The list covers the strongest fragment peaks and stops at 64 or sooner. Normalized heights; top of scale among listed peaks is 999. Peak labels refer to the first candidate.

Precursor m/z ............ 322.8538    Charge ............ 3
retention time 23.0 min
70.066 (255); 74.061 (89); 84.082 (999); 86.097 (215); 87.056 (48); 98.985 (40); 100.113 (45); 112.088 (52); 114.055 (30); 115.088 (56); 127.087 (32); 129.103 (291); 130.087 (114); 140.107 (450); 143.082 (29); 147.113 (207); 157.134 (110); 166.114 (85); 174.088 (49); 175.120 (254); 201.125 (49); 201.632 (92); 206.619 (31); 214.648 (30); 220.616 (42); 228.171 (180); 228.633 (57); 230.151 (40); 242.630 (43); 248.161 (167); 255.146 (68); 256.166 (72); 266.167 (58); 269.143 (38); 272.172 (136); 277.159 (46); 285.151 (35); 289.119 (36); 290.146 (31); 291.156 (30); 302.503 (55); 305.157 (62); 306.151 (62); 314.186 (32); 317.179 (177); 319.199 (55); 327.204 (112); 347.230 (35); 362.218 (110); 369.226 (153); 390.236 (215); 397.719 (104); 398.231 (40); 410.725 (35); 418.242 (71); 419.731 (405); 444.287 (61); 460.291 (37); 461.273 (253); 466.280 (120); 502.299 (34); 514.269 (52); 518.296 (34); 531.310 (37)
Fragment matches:
- 175.120: y1+
- 272.172: y2+
- 369.226: y3+
- 466.280: y4+
- 362.218: y6++
- 419.731: y7++
- 255.146: y2-NH3+
- 410.725: y7-H2O++
- 114.055: b2-NH3++
- 242.630: b4-NH3++
- 291.156: b5-NH3++
- 317.179: prec-NH3+++
- 70.066: P immonium
- 74.061: T immonium
- 84.082: K-NH3 immonium
- 112.088: R-NH3 immonium
ID: KDRTPPPR
Est. probability: 0.99
Precursor mass error: -1.1 ppm
Backbone bonds with an ion: 6 of 7
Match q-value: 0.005
Neutral mass: 965.540 Da

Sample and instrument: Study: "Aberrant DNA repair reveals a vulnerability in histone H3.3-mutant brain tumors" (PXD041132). The sample analysed here came from Homo sapiens. Recorded for this sample: strain: U2OS; material: cells (histone gel bands from total extract). Cleaved with trypsin. The spectra come from Q Exactive HF, and fragmentation was by HCD.